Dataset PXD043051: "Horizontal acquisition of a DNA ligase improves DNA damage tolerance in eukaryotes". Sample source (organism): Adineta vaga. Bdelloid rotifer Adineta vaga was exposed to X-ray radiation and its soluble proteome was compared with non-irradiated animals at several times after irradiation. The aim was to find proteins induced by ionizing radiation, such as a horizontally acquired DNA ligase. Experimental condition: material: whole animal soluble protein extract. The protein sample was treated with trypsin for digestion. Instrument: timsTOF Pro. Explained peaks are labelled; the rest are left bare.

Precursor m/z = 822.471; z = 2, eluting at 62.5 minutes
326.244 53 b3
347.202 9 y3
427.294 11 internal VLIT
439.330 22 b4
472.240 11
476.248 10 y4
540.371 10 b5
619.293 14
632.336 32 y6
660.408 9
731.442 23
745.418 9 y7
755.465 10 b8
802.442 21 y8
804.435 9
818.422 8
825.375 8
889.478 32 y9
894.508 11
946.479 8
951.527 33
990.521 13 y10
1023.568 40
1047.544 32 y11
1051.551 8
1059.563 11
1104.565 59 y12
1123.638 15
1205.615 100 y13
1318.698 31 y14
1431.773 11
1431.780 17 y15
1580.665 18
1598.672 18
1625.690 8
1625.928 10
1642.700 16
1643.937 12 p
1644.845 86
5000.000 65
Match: LVLITGGTSGIGVETAR
Confidence in the match: 0.99
Theoretical neutral mass: 1642.9254 Da
Matched intensity: 52%
Cleavages seen: 12 of 16
From protein: Uncharacterized protein (EDS130_LOCUS20065, A0A815SRR0)
Protein positions: 27-43